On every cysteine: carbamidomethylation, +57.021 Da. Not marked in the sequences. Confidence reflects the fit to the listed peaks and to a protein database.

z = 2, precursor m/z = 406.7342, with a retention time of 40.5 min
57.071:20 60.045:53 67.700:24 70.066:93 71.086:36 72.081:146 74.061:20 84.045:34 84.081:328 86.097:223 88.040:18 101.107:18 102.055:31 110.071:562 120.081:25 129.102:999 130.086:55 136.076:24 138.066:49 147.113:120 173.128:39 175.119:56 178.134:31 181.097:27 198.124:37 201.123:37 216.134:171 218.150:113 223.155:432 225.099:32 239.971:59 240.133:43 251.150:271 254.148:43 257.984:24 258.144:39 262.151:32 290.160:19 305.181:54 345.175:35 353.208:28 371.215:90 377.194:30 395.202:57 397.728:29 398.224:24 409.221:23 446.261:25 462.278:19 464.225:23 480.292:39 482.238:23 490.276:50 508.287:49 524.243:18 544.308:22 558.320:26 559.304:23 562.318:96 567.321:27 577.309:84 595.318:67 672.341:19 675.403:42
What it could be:
#1 HIGSLSKA, 75%
#2 HLKESAK, 20%
More than one peptide fits the precursor and some of the fragments.
Neutral mass: 811.454 Da
Identified fragments (top candidate): 110.071 (immonium H), 223.155 (a2+), 84.081 (immonium K-NH3), 251.150 (b2+), 86.097 (immonium L/I), 216.134 (int. SK), 218.150 (y2+), 562.318 (y6+), 577.309 (b6-H2O+), 595.318 (b6+), 395.202 (b4+), 305.181 (y3+), 60.045 (immonium S), 490.276 (b5-H2O+), 508.287 (b5+), 240.133 (int. IGS-H2O), 675.403 (y7+), 258.144 (int. IGS), 480.292 (a5+), 198.124 (int. SK-H2O), 201.123 (y2-NH3+), 345.175 (int. GSLS), 377.194 (b4-H2O+), 397.728 (precursor-H2O++), 353.208 (b7-H2O++), 567.321 (a6+), 398.224 (precursor-NH3++), 544.308 (y6-H2O+), 290.160 (b3-H2O+), 101.107 (immonium K)

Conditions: The proteins were cleaved with trypsin. Run on Q Exactive.